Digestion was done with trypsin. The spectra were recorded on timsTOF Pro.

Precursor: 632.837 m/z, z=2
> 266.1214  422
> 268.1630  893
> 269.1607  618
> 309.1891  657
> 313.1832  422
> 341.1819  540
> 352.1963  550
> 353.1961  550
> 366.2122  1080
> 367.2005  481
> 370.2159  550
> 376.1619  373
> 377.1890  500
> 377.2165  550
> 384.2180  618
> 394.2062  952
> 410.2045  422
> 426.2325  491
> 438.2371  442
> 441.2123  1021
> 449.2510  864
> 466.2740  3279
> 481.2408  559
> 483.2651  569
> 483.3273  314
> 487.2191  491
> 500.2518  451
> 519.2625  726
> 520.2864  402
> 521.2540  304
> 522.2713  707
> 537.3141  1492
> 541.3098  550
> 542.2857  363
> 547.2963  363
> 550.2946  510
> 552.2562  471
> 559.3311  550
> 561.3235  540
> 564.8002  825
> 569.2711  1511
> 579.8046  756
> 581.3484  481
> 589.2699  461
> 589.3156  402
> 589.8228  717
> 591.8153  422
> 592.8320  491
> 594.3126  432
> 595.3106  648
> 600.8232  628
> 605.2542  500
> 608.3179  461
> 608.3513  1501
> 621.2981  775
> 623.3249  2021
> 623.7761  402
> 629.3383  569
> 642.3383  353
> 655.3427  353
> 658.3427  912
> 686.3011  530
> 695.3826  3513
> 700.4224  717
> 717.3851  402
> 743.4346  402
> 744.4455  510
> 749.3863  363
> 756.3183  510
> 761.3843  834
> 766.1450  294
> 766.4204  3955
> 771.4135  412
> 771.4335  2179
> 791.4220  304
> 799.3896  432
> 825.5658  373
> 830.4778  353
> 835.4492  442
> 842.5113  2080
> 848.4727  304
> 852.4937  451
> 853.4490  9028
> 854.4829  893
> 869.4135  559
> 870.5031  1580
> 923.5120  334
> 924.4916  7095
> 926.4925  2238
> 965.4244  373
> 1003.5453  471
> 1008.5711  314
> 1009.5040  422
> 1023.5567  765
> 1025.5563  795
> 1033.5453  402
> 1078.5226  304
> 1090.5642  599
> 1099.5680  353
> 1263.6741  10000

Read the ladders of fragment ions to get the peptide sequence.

Precursor at m/z 632.837 and 2+, hence neutral mass 1263.659 Da.

The y ladder begins at 19.018 (water plus a proton) and is read from the C-terminus:
y 466.2740: +447.2562 = residues left unassigned
y 537.3141: +71.0401 = A
y 608.3513: +71.0372 = A
y 695.3826: +87.0313 = S
y 766.4204: +71.0378 = A
y 853.4490: +87.0286 = S
y 924.4916: +71.0426 = A
y 1023.5567: +99.0651 = V
From the last y ion to the intact peptide (MH+): 241.11 = residues left unassigned

Series: b; read from: N-terminus; start: a proton (1.007):
b 341.1819: +340.1746 = residues left unassigned
b 799.3896: +458.2077 = residues left unassigned
b 1090.5642: +291.1746 = a gap (could be K + Y, in either order)
Interval from the last b ion to the full peptide (MH+ less H2O): 156.09 = R

These singly charged ions give only part of the sequence: [241.11]VASASAA[291.1746]R.

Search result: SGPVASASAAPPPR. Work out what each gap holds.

241.11: SGP, 241.106 by calculation
291.1746: PPP, 291.158 by calculation
Peptide mass: 1263.657 Da (calculated).

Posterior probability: 0.99
Marked peaks: int(PVA) (268.1630), b4 (341.1819), y3-NH3 (352.1963), b5-H2O (394.2062), int(PVASA) (426.2325), y4-NH3 (449.2510), y4 (466.2740), b6-H2O (481.2408), y5-NH3 (520.2864), y5 (537.3141), y13^2 (589.3156), y6 (608.3513), y7 (695.3826), y8-NH3 (749.3863), y8 (766.4204), b10 (799.3896), y9-H2O (835.4492), y9 (853.4490), y10 (924.4916), y11 (1023.5567), b13 (1090.5642)